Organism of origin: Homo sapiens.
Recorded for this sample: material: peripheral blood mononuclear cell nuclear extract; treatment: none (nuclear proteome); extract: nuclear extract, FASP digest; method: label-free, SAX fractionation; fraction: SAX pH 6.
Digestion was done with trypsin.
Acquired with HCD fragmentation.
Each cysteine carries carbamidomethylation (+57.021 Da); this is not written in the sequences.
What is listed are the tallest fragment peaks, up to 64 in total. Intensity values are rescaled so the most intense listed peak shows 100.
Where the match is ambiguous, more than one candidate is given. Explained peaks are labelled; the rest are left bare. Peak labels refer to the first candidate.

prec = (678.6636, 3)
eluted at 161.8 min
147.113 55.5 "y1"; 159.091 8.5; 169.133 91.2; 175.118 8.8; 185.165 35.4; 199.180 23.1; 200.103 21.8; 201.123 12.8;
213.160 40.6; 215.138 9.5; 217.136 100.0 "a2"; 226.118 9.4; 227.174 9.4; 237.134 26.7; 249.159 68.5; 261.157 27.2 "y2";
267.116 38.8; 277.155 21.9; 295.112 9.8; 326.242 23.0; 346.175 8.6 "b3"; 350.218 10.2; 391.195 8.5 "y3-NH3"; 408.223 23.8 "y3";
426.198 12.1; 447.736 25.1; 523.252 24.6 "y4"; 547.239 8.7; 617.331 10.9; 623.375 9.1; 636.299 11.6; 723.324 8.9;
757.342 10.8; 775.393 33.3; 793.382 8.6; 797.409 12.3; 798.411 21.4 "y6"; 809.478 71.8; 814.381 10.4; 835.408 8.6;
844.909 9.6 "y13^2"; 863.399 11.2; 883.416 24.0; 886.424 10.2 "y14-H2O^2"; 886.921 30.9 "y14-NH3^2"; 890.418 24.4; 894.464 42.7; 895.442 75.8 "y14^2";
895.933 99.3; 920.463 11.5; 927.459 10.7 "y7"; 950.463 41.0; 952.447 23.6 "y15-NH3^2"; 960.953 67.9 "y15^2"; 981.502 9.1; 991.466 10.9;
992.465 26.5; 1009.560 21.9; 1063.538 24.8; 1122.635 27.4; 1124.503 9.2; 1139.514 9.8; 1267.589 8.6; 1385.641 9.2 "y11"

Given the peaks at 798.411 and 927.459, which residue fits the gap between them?
The distance between the peaks is 129.048, which fits the residue mass of glutamate (E), 129.043.

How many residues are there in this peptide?
Its length is 16 residues.

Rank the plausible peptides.
IMTFRPTMEEFKDFNK (confidence 99%)